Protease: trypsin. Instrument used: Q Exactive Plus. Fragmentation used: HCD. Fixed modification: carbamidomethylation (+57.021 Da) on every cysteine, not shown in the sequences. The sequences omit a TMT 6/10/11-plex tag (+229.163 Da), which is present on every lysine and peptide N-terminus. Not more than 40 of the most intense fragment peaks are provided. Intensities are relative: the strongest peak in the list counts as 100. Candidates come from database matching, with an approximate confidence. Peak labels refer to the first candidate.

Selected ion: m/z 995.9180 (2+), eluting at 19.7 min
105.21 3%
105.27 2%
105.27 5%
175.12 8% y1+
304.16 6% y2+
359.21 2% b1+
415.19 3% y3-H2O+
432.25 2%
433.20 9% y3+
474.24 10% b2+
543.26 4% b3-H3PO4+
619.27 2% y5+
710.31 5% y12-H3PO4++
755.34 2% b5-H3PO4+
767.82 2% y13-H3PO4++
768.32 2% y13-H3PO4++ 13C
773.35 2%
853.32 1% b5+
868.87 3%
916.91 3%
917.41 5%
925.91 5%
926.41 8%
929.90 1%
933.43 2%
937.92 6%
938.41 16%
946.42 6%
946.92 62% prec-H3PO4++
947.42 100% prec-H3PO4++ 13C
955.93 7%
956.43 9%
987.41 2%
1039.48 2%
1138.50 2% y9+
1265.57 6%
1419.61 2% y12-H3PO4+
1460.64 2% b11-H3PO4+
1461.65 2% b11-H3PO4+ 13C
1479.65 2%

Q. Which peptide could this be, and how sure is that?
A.
1. EDS[Phospho]PDRFSEADEER [confident]

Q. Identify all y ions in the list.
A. y1, y2, y3, y5 and y9.

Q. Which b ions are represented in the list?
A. b1, b2 and b5.